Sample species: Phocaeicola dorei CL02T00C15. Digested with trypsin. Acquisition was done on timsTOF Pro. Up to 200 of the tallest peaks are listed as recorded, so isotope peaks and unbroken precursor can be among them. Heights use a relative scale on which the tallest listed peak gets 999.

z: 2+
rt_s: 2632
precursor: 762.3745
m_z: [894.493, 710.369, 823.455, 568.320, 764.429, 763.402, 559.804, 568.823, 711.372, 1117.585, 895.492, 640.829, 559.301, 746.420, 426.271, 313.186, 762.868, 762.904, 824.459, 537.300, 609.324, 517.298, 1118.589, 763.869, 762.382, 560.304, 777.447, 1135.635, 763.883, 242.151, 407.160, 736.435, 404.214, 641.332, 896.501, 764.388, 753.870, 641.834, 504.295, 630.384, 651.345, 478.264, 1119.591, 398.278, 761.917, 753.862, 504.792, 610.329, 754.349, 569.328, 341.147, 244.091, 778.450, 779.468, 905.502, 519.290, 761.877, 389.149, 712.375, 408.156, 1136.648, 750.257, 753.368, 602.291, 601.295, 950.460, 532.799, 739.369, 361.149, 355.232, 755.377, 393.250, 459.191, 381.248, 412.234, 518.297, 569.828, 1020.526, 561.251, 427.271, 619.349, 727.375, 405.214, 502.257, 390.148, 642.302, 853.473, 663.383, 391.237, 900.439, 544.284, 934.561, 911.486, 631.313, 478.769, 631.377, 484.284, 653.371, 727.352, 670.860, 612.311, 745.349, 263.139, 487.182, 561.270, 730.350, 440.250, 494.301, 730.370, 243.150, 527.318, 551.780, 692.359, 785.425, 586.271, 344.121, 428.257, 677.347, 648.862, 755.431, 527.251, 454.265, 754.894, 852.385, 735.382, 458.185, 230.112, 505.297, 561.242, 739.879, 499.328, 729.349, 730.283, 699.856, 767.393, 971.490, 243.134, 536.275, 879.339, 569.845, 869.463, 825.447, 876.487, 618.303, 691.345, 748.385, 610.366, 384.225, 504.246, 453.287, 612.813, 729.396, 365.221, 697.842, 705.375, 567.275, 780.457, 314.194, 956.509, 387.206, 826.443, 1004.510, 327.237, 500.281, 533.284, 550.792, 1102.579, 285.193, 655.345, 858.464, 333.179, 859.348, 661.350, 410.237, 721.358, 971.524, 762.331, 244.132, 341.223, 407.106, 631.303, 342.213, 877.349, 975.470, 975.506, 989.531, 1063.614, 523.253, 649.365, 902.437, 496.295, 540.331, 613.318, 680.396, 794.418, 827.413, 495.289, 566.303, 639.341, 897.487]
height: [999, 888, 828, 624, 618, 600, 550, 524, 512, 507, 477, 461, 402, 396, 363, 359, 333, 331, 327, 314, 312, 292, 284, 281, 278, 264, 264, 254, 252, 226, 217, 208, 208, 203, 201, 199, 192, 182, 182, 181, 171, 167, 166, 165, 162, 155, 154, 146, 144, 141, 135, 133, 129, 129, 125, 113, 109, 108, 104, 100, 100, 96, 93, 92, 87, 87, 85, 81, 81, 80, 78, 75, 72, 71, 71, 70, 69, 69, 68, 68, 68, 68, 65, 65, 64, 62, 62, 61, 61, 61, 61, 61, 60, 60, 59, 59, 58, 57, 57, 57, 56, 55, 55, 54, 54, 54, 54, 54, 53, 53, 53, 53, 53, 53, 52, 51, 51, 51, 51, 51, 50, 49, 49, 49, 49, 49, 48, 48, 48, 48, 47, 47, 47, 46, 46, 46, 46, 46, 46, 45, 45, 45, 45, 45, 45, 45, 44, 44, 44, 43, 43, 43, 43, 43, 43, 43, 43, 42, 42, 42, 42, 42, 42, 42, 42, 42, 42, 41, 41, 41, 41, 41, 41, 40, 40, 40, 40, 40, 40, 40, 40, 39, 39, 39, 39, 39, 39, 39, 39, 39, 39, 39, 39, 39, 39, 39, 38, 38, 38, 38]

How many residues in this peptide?
A total of 13 residues.

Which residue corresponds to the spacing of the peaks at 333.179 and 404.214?
A gap of 71.035 fits alanine (A), residue mass 71.037.

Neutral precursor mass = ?
In daltons, 1522.734, from (m/z − 1.00728) × 2.

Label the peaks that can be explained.
y(10)^2+i 559.804
y(10) 1117.585
y(11)^2 640.829
y(10)^2 559.301
y(5) 517.298
y(10)+i 1118.589
y(10)^2+2i 560.304
y(7) 777.447
b(3) 407.160
y(4) 404.214
y(11)^2+i 641.332
y(11)^2+2i 641.834
y(6) 630.384
y(10)+2i 1119.591
parent-NH3^2 753.862
internal PDQ 341.147
b(2) 244.091
y(7)+i 778.450
y(8) 905.502
b(3)-H2O 389.149
parent-H2O^2 753.368
internal PDQFI 601.295
y(5)+i 518.297
y(9) 1020.526
y(4)+i 405.214
y(9)-NH3^2 502.257
b(4)-NH3 487.182
internal DQFI 504.246
y(12)^2 697.842
y(10)-NH3^2 550.792
y(3) 333.179
b(7)-NH3 877.349

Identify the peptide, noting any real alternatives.
ENYPDQFIIADAK (confidence 98%)

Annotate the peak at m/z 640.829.
That peak, m/z 640.829, is y(11)^2: the last 11 residues (YPDQFIIADAK), charge 2+.

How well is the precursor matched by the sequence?
theoretical_mz=762.3725; error=+2.7 ppm.

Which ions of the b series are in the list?
b2 and b3.